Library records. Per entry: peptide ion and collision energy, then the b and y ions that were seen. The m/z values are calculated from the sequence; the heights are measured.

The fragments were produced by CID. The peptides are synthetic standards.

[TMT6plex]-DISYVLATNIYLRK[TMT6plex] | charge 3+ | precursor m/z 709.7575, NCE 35
<pre>
835.496 : 1000 "y12++"
892.038 : 930 "y13++"
807.445 : 920 "b5+"
791.980 : 760 "y11++"
345.197 : 580 "b1+"
808.524 : 560 "y4+"
376.276 : 470 "y1+"
920.529 : 390 "b6+"
876.498 : 380 "b13++"
545.313 : 310 "b3+"
921.608 : 240 "y5+"
1207.736 : 240 "y8+"
991.566 : 230 "b7+"
604.372 : 220 "y8++"
458.281 : 200 "b2+"
404.766 : 160 "y4++"
1136.699 : 160 "y7+"
1320.820 : 140 "y9+"
568.853 : 130 "y7++"
1035.651 : 110 "y6+"
518.329 : 100 "y6++"
645.461 : 80 "y3+"
1206.657 : 80 "b9+"
532.377 : 70 "y2+"
1092.614 : 50 "b8+"
1319.741 : 40 "b10+"
1419.889 : 40 "y10+"
323.234 : 20 "y3++"
1482.804 : 20 "b11+"
1595.888 : 10 "b12+"
1669.984 : 10 "y12+"
</pre>

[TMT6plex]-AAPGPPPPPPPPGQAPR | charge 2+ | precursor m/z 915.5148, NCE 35
<pre>
1458.785 : 1000 "y15+"
372.244 : 470 "b2+"
1110.605 : 440 "y11+"
1207.658 : 400 "y12+"
652.859 : 390 "y13++"
1304.711 : 370 "y13+"
1013.553 : 350 "y10+"
526.319 : 310 "b4+"
555.806 : 290 "y11++"
765.415 : 260 "y16++"
729.896 : 240 "y15++"
604.333 : 210 "y12++"
819.447 : 200 "y8+"
458.754 : 180 "y9++"
301.207 : 170 "b1+"
507.280 : 160 "y10++"
722.394 : 130 "y7+"
623.371 : 110 "b5+"
410.227 : 90 "y8++"
1361.732 : 90 "y14+"
625.342 : 80 "y6+"
1529.822 : 80 "y16+"
681.370 : 40 "y14++"
469.297 : 30 "b3+"
720.424 : 30 "b6+"
1558.858 : 30 "b15+"
817.477 : 20 "b7+"
916.500 : 20 "y9+"
343.209 : 10 "y3+"
528.289 : 10 "y5+"
1487.821 : 10 "b14+"
</pre>

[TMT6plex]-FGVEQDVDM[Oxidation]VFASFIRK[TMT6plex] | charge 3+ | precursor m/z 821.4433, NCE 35
<pre>
672.389 : 1000 "y9++"
779.437 : 1000 "y11++"
905.457 : 1000 "b6+"
1119.552 : 1000 "b8+"
</pre>

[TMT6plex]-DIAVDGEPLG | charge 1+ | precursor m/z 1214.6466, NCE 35
<pre>
929.478 : 1000 "b7+"
743.414 : 860 "b5+"
1139.615 : 220 "b9+"
529.318 : 210 "b3+"
628.387 : 210 "b4+"
800.435 : 180 "b6+"
458.281 : 100 "b2+"
1026.531 : 60 "b8+"
345.197 : 40 "b1+"
870.457 : 10 "y9+"
</pre>

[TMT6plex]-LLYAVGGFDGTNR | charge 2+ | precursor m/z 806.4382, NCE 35
<pre>
447.231 : 1000 "y4+"
1165.646 : 860 "b9+"
690.439 : 440 "b4+"
789.507 : 440 "b5+"
1156.538 : 390 "y11+"
456.338 : 360 "b2+"
619.402 : 360 "b3+"
823.369 : 360 "y8+"
1269.622 : 320 "y12+"
993.475 : 300 "y10+"
343.254 : 280 "b1+"
922.438 : 230 "y9+"
846.529 : 130 "b6+"
766.348 : 90 "y7+"
903.550 : 80 "b7+"
1050.619 : 60 "b8+"
1437.758 : 50 "b12+"
412.188 : 30 "y8++"
562.258 : 30 "y5+"
709.326 : 30 "y6+"
1222.667 : 20 "b10+"
1323.715 : 20 "b11+"
</pre>